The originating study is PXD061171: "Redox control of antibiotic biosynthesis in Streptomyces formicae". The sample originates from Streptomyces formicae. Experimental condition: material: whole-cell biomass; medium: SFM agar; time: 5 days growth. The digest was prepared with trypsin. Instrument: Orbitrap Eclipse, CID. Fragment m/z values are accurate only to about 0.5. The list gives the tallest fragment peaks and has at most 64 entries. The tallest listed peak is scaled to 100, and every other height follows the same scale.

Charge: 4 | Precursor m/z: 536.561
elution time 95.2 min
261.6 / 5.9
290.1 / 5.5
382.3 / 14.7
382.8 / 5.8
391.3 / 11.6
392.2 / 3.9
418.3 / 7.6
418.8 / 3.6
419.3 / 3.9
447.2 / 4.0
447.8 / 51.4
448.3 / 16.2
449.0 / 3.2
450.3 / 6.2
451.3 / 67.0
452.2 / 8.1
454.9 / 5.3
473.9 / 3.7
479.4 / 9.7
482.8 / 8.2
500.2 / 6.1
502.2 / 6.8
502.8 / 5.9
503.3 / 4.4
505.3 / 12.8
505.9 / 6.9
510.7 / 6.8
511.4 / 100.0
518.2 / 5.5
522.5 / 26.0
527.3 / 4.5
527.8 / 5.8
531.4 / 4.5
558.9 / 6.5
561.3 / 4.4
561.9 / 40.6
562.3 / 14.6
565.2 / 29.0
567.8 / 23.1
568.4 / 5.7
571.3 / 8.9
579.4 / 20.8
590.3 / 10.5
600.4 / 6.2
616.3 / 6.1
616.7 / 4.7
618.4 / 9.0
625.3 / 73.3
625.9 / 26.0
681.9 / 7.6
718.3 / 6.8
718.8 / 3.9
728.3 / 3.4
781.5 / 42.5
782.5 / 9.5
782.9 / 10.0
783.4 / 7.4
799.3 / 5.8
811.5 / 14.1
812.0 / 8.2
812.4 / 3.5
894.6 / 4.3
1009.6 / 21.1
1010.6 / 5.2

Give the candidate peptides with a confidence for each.
(tmtpro)-ILSYLDIGQQEGAK(tmtpro) - 0.99

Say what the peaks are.
261.6 is y2++ | 391.3 is b4++ | 418.3 is b1+ | 418.8 is y5++ | 447.8 is b5++ | 451.3 is y1+ | 452.2 is y1+ iso1 | 482.8 is y6++ | 505.3 is y2-NH3+ or b6++ | 511.4 is y7++ | 522.5 is y2+ | 531.4 is b2+ | 561.9 is b7++ | 567.8 is y8++ | 579.4 is y3+ | 590.3 is b8++ or a3+ | 618.4 is b3+ | 625.3 is y9++ | 681.9 is y10++ | 781.5 is b4+ | 782.5 is b4+ iso1 | 782.9 is b11++ | 811.5 is b12++ | 894.6 is b5+ | 1009.6 is b6+ | 1010.6 is b6+ iso1

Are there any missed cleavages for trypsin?
There are none.

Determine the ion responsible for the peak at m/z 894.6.
What appears at m/z 894.6 is b5+, namely the first 5 residues (ILSYL), charge 1+.

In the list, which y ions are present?
y1, y2, y3, y5, y6, y7, y8, y9 and y10.

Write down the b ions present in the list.
b1, b2, b3, b4, b5, b6, b7, b11 and b12.